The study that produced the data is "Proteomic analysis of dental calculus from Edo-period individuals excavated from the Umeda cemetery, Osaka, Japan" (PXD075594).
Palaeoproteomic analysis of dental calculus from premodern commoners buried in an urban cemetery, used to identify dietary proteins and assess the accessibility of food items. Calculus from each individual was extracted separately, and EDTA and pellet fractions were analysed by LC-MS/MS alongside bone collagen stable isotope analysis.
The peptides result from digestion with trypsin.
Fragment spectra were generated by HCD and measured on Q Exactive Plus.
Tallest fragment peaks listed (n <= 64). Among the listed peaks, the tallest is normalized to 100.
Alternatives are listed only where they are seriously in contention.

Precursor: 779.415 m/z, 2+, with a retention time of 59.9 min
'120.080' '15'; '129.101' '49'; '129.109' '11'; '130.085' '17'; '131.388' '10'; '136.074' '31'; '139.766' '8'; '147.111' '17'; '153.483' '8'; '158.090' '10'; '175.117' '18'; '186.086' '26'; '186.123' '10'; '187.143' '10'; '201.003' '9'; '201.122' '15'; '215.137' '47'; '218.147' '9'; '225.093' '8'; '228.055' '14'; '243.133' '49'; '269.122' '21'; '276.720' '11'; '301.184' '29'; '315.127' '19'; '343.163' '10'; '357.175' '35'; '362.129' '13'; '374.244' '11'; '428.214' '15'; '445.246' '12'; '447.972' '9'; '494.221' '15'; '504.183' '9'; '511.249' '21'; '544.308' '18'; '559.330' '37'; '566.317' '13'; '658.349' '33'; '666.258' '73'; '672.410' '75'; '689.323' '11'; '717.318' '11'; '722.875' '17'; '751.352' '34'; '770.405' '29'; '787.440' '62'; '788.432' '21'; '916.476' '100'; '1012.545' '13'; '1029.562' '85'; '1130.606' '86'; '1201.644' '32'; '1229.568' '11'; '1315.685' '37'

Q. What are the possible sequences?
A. LENATLEDLGQARK (prob. 0.99)

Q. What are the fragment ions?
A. 129.101 [y1-H2O]; 130.085 [y1-NH3]; 147.111 [y1]; 158.090 [internal NA-CO]; 186.086 [internal NA]; 215.137 [a2]; 243.133 [b2]; 315.127 [internal ENA]; 357.175 [b3]; 374.244 [y3]; 428.214 [b4]; 511.249 [b5-H2O]; 559.330 [y5]; 658.349 [y12(2+)]; 672.410 [y6]; 722.875 [y13(2+)]; 770.405 [parent-H2O(2+)]; 787.440 [y7]; 916.476 [y8]; 1012.545 [y9-NH3]; 1029.562 [y9]; 1130.606 [y10]; 1201.644 [y11]; 1315.685 [y12]

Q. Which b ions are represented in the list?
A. b2, b3 and b4.

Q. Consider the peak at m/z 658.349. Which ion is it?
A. m/z 658.349 is labelled y12(2+), which refers to the last 12 residues (NATLEDLGQARK), charge 2+.

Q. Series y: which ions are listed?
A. y1, y3, y5, y6, y7, y8, y9, y10, y11, y12 and y13.